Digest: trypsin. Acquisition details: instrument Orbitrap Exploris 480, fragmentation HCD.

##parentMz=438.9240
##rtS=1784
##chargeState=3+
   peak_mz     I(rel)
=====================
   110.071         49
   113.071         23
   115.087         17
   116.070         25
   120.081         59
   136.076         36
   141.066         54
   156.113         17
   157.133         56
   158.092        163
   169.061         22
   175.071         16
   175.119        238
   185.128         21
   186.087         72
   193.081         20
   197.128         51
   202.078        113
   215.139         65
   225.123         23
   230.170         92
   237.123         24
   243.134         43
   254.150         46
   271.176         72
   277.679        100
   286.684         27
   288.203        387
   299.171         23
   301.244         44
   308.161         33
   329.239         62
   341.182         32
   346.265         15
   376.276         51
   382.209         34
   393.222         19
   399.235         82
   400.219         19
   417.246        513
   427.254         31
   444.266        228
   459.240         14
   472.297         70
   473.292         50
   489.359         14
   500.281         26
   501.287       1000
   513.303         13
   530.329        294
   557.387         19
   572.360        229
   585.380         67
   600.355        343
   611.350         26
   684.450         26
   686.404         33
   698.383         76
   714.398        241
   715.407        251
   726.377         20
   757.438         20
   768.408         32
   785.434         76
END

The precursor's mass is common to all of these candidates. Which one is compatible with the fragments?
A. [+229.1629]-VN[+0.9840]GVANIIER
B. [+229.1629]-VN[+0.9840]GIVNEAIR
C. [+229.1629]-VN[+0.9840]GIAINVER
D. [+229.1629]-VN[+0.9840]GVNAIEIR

Select D ([+229.1629]-VN[+0.9840]GVNAIEIR). The matched b and y ions number 9 for A, 5 for B, 4 for C and 11 for D.

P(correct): 0.99
Labelled peaks: 501.29 b3, 417.25 y3, 288.20 y2, 600.36 b4, 530.33 y4, 715.41 y6, 714.40 b5, 175.12 y1, 572.36 a4, 444.27 b2, 158.09 y1-NH3, 230.17 cleaved tag, 399.24 y3-H2O, 698.38 y6-NH3, 785.43 b6, 186.09 int(NA), 271.18 y2-NH3, 215.14 int(IE-CO), 329.24 b1, 157.13 int(AI-CO), 473.29 a3, 301.24 a1, 243.13 int(IE), 686.40 a5, 768.41 b6-NH3, 427.25 int(AIEI), 299.17 int(NAI), 225.12 int(IE-H2O), 185.13 int(AI), 757.44 a6, 400.22 y3-NH3, 513.30 y4-NH3